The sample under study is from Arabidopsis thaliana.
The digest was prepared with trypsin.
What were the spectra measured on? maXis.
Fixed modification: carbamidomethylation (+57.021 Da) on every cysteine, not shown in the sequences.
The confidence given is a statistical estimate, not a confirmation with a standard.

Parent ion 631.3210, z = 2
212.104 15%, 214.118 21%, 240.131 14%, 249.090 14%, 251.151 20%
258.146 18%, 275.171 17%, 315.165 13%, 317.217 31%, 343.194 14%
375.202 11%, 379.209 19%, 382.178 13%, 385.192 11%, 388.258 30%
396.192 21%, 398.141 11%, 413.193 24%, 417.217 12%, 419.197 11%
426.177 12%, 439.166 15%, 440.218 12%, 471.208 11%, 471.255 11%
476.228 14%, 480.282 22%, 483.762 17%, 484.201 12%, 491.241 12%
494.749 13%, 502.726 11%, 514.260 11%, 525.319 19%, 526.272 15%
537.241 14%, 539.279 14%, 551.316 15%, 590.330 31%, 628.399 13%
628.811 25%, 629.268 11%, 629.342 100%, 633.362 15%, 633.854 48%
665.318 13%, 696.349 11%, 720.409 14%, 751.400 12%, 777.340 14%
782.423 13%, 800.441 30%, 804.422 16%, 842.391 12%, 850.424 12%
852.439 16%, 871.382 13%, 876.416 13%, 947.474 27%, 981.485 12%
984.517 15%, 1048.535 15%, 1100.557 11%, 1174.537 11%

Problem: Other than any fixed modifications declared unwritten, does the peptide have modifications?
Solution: Yes. Modification list: oxidation on M4.

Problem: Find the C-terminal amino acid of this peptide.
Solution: K = lysine.

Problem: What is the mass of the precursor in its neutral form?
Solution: Mass (neutral) 1260.627 Da, computed as (m/z − 1.00728) × 2.

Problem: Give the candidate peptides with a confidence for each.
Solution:
1. VNTM(ox)FQHIQK | secure, 99%

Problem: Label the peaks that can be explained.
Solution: 214.118 is b2+, 258.146 is y2-NH3+, 275.171 is y2+, 315.165 is b3+, 388.258 is y3+, 525.319 is y4+, 800.441 is y6+, 947.474 is y7+, 1048.535 is y8+

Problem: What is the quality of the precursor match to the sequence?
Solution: The computed m/z is 631.3215; the error is therefore -0.8 ppm.